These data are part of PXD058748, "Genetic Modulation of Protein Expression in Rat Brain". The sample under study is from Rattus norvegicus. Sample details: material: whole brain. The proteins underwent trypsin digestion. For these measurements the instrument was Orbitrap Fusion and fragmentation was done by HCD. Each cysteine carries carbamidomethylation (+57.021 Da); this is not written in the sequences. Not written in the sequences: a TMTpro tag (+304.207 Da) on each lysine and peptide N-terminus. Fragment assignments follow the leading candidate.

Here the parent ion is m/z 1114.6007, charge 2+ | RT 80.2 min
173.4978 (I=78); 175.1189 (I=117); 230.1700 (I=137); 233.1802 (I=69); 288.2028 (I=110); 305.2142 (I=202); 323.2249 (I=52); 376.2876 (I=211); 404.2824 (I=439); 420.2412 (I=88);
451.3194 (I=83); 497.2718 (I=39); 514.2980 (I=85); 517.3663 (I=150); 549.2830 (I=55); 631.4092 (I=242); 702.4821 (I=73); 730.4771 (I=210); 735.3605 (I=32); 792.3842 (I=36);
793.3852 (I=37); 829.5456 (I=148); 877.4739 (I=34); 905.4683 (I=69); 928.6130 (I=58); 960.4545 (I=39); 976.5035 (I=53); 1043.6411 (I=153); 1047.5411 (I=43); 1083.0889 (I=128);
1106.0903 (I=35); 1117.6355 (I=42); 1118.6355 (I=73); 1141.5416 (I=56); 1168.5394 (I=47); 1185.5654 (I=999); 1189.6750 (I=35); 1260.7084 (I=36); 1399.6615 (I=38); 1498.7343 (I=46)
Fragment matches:
175.1189	y1+ +R
288.2028	y2+ +I
514.2980	y4+ +PE
960.4545	y8+
1185.5654	y10+ +PQ
1399.6615	y12+ +VD
1498.7343	y13+ +V
404.2824	b1+ +V
517.3663	b2+ +L
631.4092	b3+ +N
730.4771	b4+ +V
829.5456	b5+ +V
928.6130	b6+ +V
1043.6411	b7+ +D
497.2718	y4-NH3+
1168.5394	y10-NH3+
376.2876	a1+
702.4821	a4+
1106.0903	precursor-NH3++
305.2142	intact tag
Peptide: VLNVVVDPQGQCTPEIR (confidence 99%)
Modified residues: only the fixed ones
Elemental formula: C90[13C]7H163N25[15N]2O30S
Bonds covered: 11 of 16
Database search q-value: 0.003
Source protein: Receptor-type tyrosine-protein phosphatase R (Ptprr, O08617)
Residues: 297-313
Taxon: Rattus norvegicus
Measured neutral mass: 2227.187 Da
Order taken from the database: P8-Q9, G10-T13, P14-E15